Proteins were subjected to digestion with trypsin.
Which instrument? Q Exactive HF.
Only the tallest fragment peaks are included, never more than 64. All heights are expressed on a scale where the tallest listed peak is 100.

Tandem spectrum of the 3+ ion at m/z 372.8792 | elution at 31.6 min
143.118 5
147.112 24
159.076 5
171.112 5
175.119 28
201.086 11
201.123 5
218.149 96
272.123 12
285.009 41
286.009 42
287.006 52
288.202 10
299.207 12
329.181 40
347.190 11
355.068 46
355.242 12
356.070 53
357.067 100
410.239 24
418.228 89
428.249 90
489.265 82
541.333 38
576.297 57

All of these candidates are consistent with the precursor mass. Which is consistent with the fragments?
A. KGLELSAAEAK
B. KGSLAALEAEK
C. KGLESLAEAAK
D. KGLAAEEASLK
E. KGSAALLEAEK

Candidate A, KGLELSAAEAK.

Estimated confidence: firm
What each peak is: 143.118 -> int. GL-CO | 147.112 -> y(1) | 159.076 -> int. SA | 171.112 -> int. GL | 201.086 -> int. AE | 201.123 -> y(2)-NH3 | 218.149 -> y(2) | 272.123 -> int. AAE | 299.207 -> b(3) | 329.181 -> y(3)-H2O | 347.190 -> y(3) | 410.239 -> b(4)-H2O | 418.228 -> y(4) | 428.249 -> b(4) | 489.265 -> y(5) | 541.333 -> b(5) | 576.297 -> y(6)